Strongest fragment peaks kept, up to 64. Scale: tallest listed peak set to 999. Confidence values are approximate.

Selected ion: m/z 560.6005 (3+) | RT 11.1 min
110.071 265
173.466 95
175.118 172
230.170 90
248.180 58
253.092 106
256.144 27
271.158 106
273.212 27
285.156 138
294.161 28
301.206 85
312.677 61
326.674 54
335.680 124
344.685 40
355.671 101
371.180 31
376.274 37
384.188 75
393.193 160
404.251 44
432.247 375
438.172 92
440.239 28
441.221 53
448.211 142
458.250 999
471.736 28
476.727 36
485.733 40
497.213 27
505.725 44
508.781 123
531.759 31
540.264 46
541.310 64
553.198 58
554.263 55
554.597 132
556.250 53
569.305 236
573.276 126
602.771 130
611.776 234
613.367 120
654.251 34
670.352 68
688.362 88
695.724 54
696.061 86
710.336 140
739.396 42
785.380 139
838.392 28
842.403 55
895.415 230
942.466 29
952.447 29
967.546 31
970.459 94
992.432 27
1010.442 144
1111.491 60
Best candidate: (tmt)-AMHTN(deam)GQHDPWR (prob. 99%)
Modifications: a TMT 6/10/11-plex tag on the N-terminus and deamidation on N5 | Chemical formula: C69[13C]4H107N22[15N]O21S | Monoisotopic mass: 1678.7837 Da | Error: -2.4 ppm | Matched intensity: 81% | Bond coverage: 10 of 11 | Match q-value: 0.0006 | Source protein: Serine-type peptidase-like protein (CTHT_0045610, G0S9E9) | Position in protein: 465-476 | Stretches of unproven order: P10-W11
Labelled peaks: 458.250 (y3), 432.247 (b2), 110.071 (imm(H)), 569.305 (b3), 611.776 (b9^2), 895.415 (y7), 175.118 (y1), 393.193 (b5^2), 1010.442 (y8), 448.211 (y7^2), 710.336 (y5), 785.380 (b5), 285.156 (b3^2), 554.597 (precursor-H2O^3), 602.771 (b9-H2O^2), 573.276 (y4), 335.680 (b4^2), 253.092 (int. HD), 355.671 (y5^2), 970.459 (b7), 438.172 (int. N(deam)GQH), 230.170 (intact tag), 301.206 (b1), 384.188 (b5-H2O^2), 670.352 (b4), 541.310 (a3), 1111.491 (y9), 554.263 (b8^2), 842.403 (b6), 326.674 (b4-H2O^2), 556.250 (y9^2), 441.221 (y3-NH3), 505.725 (y8^2), 404.251 (a2), 485.733 (b7^2), 476.727 (b7-H2O^2), 942.466 (a7), 952.447 (b7-H2O), 440.239 (y3-H2O), 838.392 (y6), 273.212 (a1), 497.213 (y8-NH3^2), 992.432 (y8-H2O)

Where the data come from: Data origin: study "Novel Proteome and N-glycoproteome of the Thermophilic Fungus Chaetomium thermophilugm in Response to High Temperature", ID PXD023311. Sample source (organism): Thermochaetoides thermophila. Sample details: strain: CGMCC 3.17990; material: mycelium; medium: CCM medium; time: 3 days growth; temperature: 30, 50 and 55 °C mixed in one TMT set; fraction: 11. The sample was digested using trypsin. The instrument in this experiment was Q Exactive Plus; ions were fragmented by HCD.